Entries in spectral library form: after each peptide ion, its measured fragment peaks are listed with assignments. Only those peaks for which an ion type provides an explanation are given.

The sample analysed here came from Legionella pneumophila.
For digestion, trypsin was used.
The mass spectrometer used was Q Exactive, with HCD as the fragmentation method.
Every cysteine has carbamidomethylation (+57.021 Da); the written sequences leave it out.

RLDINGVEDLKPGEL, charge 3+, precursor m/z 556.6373
102.0554 ... 9 "imm E"
132.1020 ... 15 "y(1)"
155.0815 ... 4 "internal-PG"
187.0713 ... 3 "internal-GE"
201.1233 ... 6 "internal-LD-CO"
229.1181 ... 4 "internal-LD"
242.1861 ... 7 "internal-LK"
243.1338 ... 6 "y(2)-H2O"
245.0767 ... 8 "internal-ED"
284.1238 ... 14 "internal-PGE"
300.1551 ... 5 "y(3)-H2O"
306.6766 ... 9 "b(5)^2"
335.1874 ... 10 "b(6)^2"
358.1606 ... 6 "internal-EDL"
385.2190 ... 20 "b(3)"
397.2079 ... 4 "y(4)-H2O"
412.2185 ... 5 "internal-KPGE"
415.2184 ... 43 "y(4)"
498.3033 ... 17 "b(4)"
543.3135 ... 17 "y(5)"
612.3463 ... 10 "b(5)"
641.3730 ... 10 "a(6)"
651.3577 ... 8 "b(6)-H2O"
656.3976 ... 14 "y(6)"
669.3679 ... 100 "b(6)"
740.4410 ... 11 "a(7)"
751.4091 ... 5 "b(7)-NH3"
768.4360 ... 17 "b(7)"
771.4243 ... 14 "y(7)"
882.4568 ... 8 "y(8)-H2O"
900.4672 ... 23 "y(8)"
1012.5058 ... 11 "b(9)"
1125.5895 ... 5 "b(10)"
Probability: 99%

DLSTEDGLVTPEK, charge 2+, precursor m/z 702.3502
102.0553 ... 2 "imm E"
129.1023 ... 6 "y(1)-H2O"
130.0863 ... 2 "y(1)-NH3"
147.1127 ... 8 "y(1)"
161.0920 ... 4 "internal-ST-CO"
171.0764 ... 6 "internal-ST-H2O"
171.1127 ... 2 "internal-GL"
189.0869 ... 6 "internal-ST"
199.1078 ... 2 "internal-TP"
201.1233 ... 100 "a(2)"
227.1026 ... 5 "internal-PE"
229.1181 ... 37 "b(2)"
231.0973 ... 3 "internal-TE"
258.1452 ... 3 "y(2)-H2O"
276.1551 ... 4 "y(2)"
286.1396 ... 2 "internal-DGL"
298.1394 ... 9 "b(3)-H2O"
316.1500 ... 7 "b(3)"
328.1498 ... 2 "internal-TPE"
346.1247 ... 2 "internal-TED"
355.1972 ... 2 "y(3)-H2O"
373.2078 ... 56 "y(3)"
399.1872 ... 6 "b(4)-H2O"
433.1568 ... 3 "internal-STED"
456.2453 ... 4 "y(4)-H2O"
474.2556 ... 34 "y(4)"
528.2301 ... 2 "b(5)-H2O"
546.2402 ... 2 "b(5)"
555.3134 ... 2 "y(5)-H2O"
573.3239 ... 12 "y(5)"
686.4075 ... 3 "y(6)"
700.2777 ... 2 "b(7)-H2O"
743.4295 ... 18 "y(7)"
813.3621 ... 2 "b(8)-H2O"
858.4565 ... 21 "y(8)"
969.4893 ... 2 "y(9)-H2O"
987.4991 ... 18 "y(9)"
1088.5468 ... 16 "y(10)"
1157.5690 ... 3 "y(11)-H2O"
1175.5790 ... 28 "y(11)"
Probability: 99%

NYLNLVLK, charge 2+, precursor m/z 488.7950
129.1023 ... 19 "y(1)-H2O"
130.0863 ... 11 "y(1)-NH3"
136.0757 ... 57 "imm Y"
147.1127 ... 23 "y(1)"
200.1393 ... 4 "internal-LN-CO"
213.1594 ... 3 "internal-LV"
228.1341 ... 23 "internal-LN"
242.1861 ... 4 "y(2)-H2O"
250.1184 ... 100 "a(2)"
260.1967 ... 27 "y(2)"
261.0867 ... 5 "b(2)-NH3"
278.1131 ... 13 "b(2)"
327.2023 ... 15 "internal-NLV"
341.2180 ... 29 "internal-LNL"
359.2648 ... 13 "y(3)"
391.1971 ... 8 "b(3)"
440.2865 ... 16 "internal-LNLV"
472.3490 ... 9 "y(4)"
569.3648 ... 4 "y(5)-NH3"
586.3919 ... 41 "y(5)"
699.4761 ... 65 "y(6)"
862.5395 ... 6 "y(7)"
Probability: 99%